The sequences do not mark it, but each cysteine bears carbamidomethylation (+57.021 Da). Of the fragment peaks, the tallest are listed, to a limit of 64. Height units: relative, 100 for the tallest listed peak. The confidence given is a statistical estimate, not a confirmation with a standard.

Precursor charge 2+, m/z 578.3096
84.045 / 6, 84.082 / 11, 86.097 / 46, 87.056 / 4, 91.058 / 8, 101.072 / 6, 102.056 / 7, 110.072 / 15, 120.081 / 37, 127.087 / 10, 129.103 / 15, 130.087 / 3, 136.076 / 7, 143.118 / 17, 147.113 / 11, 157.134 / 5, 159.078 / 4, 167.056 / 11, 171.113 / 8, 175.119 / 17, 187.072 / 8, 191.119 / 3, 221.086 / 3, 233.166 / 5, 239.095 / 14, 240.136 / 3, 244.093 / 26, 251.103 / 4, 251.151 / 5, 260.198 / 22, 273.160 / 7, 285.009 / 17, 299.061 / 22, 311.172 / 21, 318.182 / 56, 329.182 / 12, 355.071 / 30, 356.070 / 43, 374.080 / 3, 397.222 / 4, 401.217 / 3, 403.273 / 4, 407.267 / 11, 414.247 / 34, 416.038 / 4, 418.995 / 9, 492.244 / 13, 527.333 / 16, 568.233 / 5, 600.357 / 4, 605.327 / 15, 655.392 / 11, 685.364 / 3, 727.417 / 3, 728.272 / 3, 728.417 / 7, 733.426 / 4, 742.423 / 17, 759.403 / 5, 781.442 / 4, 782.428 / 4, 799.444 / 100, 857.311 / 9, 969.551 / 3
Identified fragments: 84.045 immonium Q-NH3, 86.097 immonium L/I, 101.072 immonium Q, 159.078 a2, 175.119 y1, 187.072 b2, 240.136 int. PAA, 244.093 b3, 311.172 int. SQL-H2O, 329.182 int. SQL, 397.222 y4-NH3, 414.247 y4, 527.333 y5, 655.392 y6, 742.423 y7, 799.444 y8, 969.551 y10
Possible identities:
* ADGIGSQLPAAR (99%)
Chemical formula: C48H82N16O17
Precursor error: +0.2 ppm
Matched intensity: 39%
Cleavages seen: 8 of 11
Observed mass: 1154.605 Da
Order not fixed by the main ion series: A1-D2, P9-A11

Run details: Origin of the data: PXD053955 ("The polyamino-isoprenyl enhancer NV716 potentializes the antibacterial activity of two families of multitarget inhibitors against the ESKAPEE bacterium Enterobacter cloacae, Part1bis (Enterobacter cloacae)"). Sampled organism(s): Enterobacter cloacae. Sample details: strain: ATCC 23355; material: cell lysate; extract: streptavidin enrichment of click-labelled proteins. Proteolysis was carried out with trypsin. Spectra were acquired on Q Exactive Plus. Charge deconvolution was applied to those fragments whose charge was readable.